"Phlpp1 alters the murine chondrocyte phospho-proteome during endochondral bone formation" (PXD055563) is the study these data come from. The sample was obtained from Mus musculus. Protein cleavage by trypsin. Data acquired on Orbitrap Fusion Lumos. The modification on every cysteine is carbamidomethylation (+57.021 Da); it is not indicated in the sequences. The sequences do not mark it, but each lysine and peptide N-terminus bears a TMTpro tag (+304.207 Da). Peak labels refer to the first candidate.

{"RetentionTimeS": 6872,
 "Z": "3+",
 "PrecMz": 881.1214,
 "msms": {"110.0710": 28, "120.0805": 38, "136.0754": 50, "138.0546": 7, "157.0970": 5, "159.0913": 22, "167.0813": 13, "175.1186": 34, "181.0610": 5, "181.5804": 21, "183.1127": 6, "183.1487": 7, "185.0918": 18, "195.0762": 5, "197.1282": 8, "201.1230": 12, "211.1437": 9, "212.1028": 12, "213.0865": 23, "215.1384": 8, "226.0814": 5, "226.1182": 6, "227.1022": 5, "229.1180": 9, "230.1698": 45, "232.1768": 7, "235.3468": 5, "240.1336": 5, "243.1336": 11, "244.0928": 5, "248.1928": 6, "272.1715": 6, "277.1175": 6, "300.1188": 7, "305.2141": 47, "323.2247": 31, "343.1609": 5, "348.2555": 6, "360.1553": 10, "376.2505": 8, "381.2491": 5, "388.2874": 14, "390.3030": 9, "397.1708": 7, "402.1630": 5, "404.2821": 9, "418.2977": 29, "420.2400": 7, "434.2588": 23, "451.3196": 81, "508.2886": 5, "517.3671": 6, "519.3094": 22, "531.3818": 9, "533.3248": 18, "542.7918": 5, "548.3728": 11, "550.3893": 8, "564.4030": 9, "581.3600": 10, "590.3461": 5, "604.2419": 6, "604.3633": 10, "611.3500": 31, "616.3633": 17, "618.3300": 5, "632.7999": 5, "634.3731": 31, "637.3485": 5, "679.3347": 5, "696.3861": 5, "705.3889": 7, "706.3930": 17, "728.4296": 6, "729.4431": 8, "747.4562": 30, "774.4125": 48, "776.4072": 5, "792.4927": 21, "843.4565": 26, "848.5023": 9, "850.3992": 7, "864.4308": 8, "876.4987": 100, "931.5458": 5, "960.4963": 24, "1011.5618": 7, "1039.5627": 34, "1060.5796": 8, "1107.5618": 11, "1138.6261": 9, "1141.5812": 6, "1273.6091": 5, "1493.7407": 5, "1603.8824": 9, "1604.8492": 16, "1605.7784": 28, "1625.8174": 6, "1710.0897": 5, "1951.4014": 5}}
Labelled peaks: {"451.3196": "y1+ +K", "611.3500": "y2+ +C", "774.4125": "y3+ +Y", "960.4963": "y4+ +W", "1107.5618": "y5+ +F", "434.2588": "b1+ +E", "533.3248": "b2+ +V", "634.3731": "b3+ +T", "747.4562": "b4+ +L", "876.4987": "b5+ +E", "1039.5627": "b6+ +Y", "1138.6261": "b7+ +V", "616.3633": "b3-H2O+", "729.4431": "b4-H2O+", "848.5023": "a5+", "1011.5618": "a6+", "300.1188": "int. SPD", "360.1553": "int. PDF", "397.1708": "int. PSPD", "120.0805": "Imm-F", "136.0754": "Imm-Y", "159.0913": "Imm-W", "305.2141": "intact tag"}
First choice: EVTLEYVPSPDFWYCK
Conf.: 99%
Mods: only the fixed ones; Chemical formula: C112[13C]14H183N21[15N]4O34S; Calculated mass: 2640.3431 Da; Precursor error: -0.3 ppm; Bonds covered: 12 of 15; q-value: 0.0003; Protein: RNA binding motif protein 6 (Rbm6, S4R1W5); Order not fixed by the main ion series: P8-D11